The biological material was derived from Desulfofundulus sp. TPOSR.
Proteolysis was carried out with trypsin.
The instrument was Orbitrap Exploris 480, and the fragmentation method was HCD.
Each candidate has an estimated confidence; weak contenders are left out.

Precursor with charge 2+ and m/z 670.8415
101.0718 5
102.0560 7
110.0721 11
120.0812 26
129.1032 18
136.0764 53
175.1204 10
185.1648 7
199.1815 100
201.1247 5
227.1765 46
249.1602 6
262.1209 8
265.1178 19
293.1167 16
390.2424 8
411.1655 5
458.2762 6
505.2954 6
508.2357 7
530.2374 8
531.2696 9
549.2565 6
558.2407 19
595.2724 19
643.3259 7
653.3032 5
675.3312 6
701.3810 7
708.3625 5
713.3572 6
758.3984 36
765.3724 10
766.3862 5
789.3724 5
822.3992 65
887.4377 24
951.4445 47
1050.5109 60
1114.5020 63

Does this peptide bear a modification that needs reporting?
Yes. Modification list: oxidation on M10.

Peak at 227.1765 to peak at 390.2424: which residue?
The gap comes to 163.0659. The residue that fits is tyrosine (Y), residue mass 163.0633.

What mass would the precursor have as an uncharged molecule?
Subtract 1.00728 from the m/z and multiply the result by 2: 1339.668 Da.

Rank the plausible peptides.
LIYEGGLSWM(ox)R (0.95)

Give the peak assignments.
y(1)+ = 175.1204 | y(3)+ = 508.2357 | y(4)+ = 595.2724 | y(5)+ = 708.3625 | y(6)+ = 765.3724 | y(7)+ = 822.3992 | y(8)+ = 951.4445 | y(9)+ = 1114.5020 | b(2)+ = 227.1765 | b(3)+ = 390.2424 | y(4)-CH4SO+ = 531.2696 | y(6)-CH4SO+ = 701.3810 | y(7)-CH4SO+ = 758.3984 | y(9)-CH4SO+ = 1050.5109 | a(2)+ = 199.1815 | internal-LS = 201.1247 | internal-YE = 293.1167 | immonium E = 102.0560 | immonium Y = 136.0764

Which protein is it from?
Ketol-acid reductoisomerase (NADP(+)) (ilvC, A0A1M6E5V0, Desulfofundulus thermosubterraneus), residues 238 to 248.